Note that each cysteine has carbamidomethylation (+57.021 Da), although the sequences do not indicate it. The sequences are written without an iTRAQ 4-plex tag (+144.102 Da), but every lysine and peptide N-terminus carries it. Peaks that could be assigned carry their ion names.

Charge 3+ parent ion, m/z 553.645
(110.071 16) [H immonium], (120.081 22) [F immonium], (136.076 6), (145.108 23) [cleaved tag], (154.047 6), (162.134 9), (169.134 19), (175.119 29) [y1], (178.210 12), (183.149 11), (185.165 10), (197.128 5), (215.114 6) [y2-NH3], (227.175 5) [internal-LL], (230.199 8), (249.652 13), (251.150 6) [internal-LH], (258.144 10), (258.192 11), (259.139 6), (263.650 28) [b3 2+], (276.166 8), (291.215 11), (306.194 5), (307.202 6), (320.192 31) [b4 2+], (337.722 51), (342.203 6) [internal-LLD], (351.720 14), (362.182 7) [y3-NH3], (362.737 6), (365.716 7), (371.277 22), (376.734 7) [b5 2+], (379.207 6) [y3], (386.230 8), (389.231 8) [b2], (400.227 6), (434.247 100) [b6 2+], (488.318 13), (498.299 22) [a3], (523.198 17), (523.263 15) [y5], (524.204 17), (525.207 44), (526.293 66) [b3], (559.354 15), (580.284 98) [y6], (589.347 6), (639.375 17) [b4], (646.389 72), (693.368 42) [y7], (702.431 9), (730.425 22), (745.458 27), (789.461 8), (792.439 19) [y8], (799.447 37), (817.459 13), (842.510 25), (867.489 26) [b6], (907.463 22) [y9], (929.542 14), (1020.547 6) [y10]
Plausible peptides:
1) MLHLLDVIGGSFGR | secure, 99%
Molecular formula: C72[13C]3H123N20[15N]O19S
Intensity explained: 51%
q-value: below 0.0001
Protein: Cytoplasmic dynein 2 heavy chain 1 (Dync2h1, Q45VK7)
Organism: Mus musculus
Neutral mass: 1657.913 Da
Order taken from the database: M1-L2, G10-S11, F12-G13

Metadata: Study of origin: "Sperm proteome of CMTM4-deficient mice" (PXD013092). The sample under study is from Mus musculus. Conditions of this sample: material: sperm; itraq mix: Cmtm4 knockout and wild type. Digestion was done with trypsin. Note that the instrument was Q Exactive.